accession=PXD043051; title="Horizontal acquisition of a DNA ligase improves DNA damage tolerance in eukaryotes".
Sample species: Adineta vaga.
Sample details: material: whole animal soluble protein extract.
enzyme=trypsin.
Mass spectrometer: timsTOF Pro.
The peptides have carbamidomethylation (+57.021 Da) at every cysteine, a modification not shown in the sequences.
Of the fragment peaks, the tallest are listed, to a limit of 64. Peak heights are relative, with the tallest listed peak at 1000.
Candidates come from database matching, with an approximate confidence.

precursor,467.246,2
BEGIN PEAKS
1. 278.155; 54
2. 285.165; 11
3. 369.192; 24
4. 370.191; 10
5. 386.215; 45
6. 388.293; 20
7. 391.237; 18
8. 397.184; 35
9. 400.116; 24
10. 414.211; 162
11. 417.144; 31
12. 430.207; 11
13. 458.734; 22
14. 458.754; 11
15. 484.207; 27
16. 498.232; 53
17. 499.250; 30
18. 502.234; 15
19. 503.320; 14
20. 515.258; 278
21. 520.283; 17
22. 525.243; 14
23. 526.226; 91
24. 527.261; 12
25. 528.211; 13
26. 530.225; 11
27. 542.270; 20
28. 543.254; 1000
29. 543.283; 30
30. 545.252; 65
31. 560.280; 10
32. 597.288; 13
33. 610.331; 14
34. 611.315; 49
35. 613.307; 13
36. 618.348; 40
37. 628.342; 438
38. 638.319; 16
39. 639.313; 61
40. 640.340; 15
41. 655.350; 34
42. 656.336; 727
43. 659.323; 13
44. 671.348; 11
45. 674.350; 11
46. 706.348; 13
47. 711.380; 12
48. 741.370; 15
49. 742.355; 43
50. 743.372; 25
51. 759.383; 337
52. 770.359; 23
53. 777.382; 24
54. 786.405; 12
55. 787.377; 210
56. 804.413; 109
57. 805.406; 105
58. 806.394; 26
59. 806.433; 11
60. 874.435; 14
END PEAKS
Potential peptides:
  RAGEELMK, 99%
Modified residues: none
Chemical formula: C38H68N12O13S
Monoisotopic mass: 932.4750 Da
Intensity explained: 78%
Bond coverage: 7 of 7
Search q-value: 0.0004
Order not fixed by the main ion series: none
Marked peaks:
278.16 y2
285.17 b3
386.22 a4
391.24 y3
397.18 b4-NH3
414.21 b4
458.73 prec-NH3^2
515.26 a5
520.28 y4
525.24 b5-H2O
526.23 b5-NH3
543.25 b5
628.34 a6
638.32 b6-H2O
639.31 b6-NH3
656.34 b6
706.35 y6
759.38 a7
770.36 b7-NH3
777.38 y7
787.38 b7